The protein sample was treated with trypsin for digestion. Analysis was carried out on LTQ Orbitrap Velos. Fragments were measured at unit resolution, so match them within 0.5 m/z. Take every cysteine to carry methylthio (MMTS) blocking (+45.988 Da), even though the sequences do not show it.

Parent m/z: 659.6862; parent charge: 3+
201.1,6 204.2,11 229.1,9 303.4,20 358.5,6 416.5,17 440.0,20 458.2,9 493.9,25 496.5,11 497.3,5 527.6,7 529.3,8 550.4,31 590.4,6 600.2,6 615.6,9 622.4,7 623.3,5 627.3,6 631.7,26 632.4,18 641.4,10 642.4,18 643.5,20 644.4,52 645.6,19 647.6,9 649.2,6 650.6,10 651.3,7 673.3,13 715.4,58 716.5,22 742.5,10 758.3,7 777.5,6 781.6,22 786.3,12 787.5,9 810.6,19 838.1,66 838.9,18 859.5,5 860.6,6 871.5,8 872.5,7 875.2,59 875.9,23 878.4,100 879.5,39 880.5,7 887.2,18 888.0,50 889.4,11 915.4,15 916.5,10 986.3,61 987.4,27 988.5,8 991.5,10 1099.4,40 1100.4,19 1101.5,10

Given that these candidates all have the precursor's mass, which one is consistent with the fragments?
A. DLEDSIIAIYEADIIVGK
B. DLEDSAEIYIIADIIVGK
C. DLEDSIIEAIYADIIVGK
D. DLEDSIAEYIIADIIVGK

Pick C, DLEDSIIEAIYADIIVGK. Matched b and y ions by option: 12 for A, 11 for B, 19 for C and 11 for D.

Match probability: 0.99
Ion assignments: 201.1 a2, 204.2 y2, 229.1 b2, 358.5 y7^2+, 440.0 y8^2+, 493.9 b9^2+, 496.5 y9^2+, 529.3 y5, 550.4 b10^2+, 627.3 y6-NH3, 631.7 b11^2+, 644.4 y6, 673.3 b6, 715.4 y7, 716.5 y7 isotope, 758.3 a7, 781.6 b14^2+, 786.3 b7, 810.6 y15^2+, 838.1 b15^2+, 875.2 y16^2+, 878.4 y8, 879.5 y8 isotope, 915.4 b8, 916.5 b8 isotope, 986.3 b9, 987.4 b9 isotope, 991.5 y9, 1099.4 b10, 1100.4 b10 isotope